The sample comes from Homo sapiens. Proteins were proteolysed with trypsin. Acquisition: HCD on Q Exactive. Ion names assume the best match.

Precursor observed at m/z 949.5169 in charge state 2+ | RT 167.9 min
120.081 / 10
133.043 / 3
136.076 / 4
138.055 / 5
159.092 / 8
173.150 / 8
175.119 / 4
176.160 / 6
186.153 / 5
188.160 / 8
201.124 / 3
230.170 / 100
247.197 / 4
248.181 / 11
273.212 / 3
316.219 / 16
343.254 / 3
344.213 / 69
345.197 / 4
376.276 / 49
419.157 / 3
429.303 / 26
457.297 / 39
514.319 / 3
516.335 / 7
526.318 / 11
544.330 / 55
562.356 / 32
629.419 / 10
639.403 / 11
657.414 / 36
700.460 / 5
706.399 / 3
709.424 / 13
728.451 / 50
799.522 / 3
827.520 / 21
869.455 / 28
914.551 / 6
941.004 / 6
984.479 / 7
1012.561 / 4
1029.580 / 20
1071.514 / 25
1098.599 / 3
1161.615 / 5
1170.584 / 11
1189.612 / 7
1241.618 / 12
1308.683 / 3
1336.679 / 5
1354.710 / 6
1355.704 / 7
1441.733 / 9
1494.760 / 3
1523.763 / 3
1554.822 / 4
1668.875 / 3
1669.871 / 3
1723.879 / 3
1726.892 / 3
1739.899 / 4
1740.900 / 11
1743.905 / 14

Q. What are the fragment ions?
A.
  376.276 y1 +K(tmt)
  562.356 y2 +W
  709.424 y3 +F
  869.455 y4 +C(cam)
  984.479 y5 +D
  1071.514 y6 +S
  1170.584 y7 +V
  1241.618 y8 +A
  1354.710 y9 +L
  1441.733 y10 +S
  1554.822 y11 +L
  344.213 b1 +(tmt)-N
  457.297 b2 +L
  544.330 b3 +S
  657.414 b4 +L
  728.451 b5 +A
  827.520 b6 +V
  914.551 b7 +S
  1029.580 b8 +D
  1189.612 b9 +C(cam)
  1336.679 b10 +F
  526.318 b3-H2O
  639.403 b4-H2O
  1012.561 b8-NH3
  316.219 a1
  429.303 a2
  516.335 a3
  629.419 a4
  700.460 a5
  799.522 a6
  1161.615 a9
  1308.683 a10
  941.004 precursor-NH3²⁺
  201.124 int LS
  120.081 imm F
  133.043 imm C(cam)
  159.092 imm W
  230.170 whole tag
  1355.704 y9 isotope

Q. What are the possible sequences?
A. (tmt)-NLSLAVSDC(cam)FWK(tmt) (99%)

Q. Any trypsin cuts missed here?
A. None.

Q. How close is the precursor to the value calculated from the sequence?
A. The expected m/z is 949.5160, making the error +1.0 ppm.